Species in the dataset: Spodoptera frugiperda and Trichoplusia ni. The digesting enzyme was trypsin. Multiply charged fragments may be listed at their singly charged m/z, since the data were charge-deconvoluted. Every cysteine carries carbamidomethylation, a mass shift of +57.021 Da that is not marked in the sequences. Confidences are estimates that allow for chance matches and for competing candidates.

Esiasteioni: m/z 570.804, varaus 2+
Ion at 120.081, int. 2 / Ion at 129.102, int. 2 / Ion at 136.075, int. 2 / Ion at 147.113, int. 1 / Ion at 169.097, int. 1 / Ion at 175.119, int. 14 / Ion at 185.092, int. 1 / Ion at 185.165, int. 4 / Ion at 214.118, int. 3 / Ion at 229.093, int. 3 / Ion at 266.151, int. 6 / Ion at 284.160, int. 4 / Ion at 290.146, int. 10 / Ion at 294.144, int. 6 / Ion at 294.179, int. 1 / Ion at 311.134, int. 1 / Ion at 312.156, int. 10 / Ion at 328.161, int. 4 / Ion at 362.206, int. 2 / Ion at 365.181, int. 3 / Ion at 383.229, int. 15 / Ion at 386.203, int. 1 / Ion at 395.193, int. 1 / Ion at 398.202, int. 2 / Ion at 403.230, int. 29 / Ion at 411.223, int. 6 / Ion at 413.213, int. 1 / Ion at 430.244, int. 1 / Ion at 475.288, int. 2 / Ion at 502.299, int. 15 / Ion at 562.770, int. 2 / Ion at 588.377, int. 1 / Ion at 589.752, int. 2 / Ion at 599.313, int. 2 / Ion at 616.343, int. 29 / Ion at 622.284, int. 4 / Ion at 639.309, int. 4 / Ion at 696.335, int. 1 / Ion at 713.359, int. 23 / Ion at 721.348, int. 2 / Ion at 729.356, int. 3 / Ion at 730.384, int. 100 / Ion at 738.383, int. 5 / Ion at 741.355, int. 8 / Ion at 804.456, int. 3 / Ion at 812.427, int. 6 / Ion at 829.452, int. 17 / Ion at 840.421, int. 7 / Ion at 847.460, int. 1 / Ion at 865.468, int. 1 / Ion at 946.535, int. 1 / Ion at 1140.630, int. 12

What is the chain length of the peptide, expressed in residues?
Peptide length = 10 residues.

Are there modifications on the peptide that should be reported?
Yes; cyclisation to pyroglutamate on the N-terminus.

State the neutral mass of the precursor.
Applying (m/z − 1.00728) × 2 yields 1139.593 Da.

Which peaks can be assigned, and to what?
{"175.119": "y1 +R", "290.146": "y2 +D", "403.230": "y3 +L", "502.299": "y4 +V", "616.343": "y5 +N", "730.384": "y6 +N", "829.452": "y7 +V", "312.156": "b3 +[Gln->pyro-Glu]-QSL", "411.223": "b4 +V", "639.309": "b6 +NN", "738.383": "b7 +V", "386.203": "y3-NH3", "599.313": "y5-NH3", "713.359": "y6-NH3", "812.427": "y7-NH3", "294.144": "b3-H2O", "622.284": "b6-NH3", "721.348": "b7-NH3", "284.160": "a3", "383.229": "a4", "214.118": "VN internal", "229.093": "NN internal", "328.161": "VNN internal"}

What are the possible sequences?
[Gln->pyro-Glu]-QSLVNNVLDR, 99%

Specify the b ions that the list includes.
b3, b4, b6 and b7.